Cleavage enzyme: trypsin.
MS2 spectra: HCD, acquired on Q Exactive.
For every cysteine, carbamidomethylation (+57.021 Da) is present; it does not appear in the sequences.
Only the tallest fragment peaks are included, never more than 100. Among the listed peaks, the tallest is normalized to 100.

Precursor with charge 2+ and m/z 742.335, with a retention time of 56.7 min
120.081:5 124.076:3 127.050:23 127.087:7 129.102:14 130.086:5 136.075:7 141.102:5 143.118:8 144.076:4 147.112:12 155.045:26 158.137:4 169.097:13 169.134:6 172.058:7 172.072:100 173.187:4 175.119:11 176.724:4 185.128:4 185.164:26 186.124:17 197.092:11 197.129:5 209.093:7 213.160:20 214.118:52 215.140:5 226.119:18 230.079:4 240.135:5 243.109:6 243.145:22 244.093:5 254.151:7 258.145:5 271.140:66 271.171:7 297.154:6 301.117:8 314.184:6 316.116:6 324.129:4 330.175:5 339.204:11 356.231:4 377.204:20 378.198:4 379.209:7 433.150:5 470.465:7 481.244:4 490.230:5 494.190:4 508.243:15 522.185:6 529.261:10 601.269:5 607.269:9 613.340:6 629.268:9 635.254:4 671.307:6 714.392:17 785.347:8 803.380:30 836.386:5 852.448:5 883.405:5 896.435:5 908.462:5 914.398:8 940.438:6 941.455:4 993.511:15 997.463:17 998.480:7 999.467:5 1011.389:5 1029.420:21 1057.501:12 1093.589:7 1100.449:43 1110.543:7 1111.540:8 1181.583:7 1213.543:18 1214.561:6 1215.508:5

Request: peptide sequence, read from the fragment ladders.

The precursor m/z of 742.335 at charge 2+ translates to a neutral mass of 1482.655 Da.

Here is the y series, read from the C-terminus and starting from water plus a proton (19.018):
y1 147.112: +128.094 = K
y3 377.204: +230.092 = possibly E + T, or M + V (order not shown)
y4 508.243: +131.039 = M
y5 671.307: +163.064 = Y
y6 785.347: +114.040 = N
y7 914.398: +129.051 = E
y8 1029.420: +115.022 = D
y9 1100.449: +71.029 = A
y10 1213.543: +113.094 = L/I
Gap from the last y ion to MH+: 270.12 = residues not identified by this step

The b-ion series, read from the N-terminus, with a start of 1.007 (one proton):
b2 172.072: +171.065 = possibly G + N (order not shown)
b3 271.140: +99.068 = V

Putting the steps together: <171.065>VLADENYM<230.092>K. This is not a full sequence. L stands for leucine or isoleucine, which have the same mass.

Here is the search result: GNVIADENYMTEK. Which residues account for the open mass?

GN accounts for the 171.065 gap (calc. 171.064).
TE accounts for the 230.092 gap (calc. 230.090).
The whole peptide comes to 1482.666 Da, against 1482.655 measured.

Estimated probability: 90%
Peak labels: {"b2": 172.07, "b3": 271.14, "y9": 1100.45, "b2-17": 155.05, "a3": 243.15, "y8": 1029.42, "y3": 377.20, "y10": 1213.54, "y4": 508.24, "y1-18": 129.10, "y1": 147.11, "y10(2+)": 607.27, "y6": 785.35, "y7": 914.40, "immonium Y": 136.08, "internal-DENY": 522.19, "internal-ADE": 316.12, "y5": 671.31, "y2-18": 258.15, "y1-17": 130.09, "y4-18": 490.23, "a2": 144.08}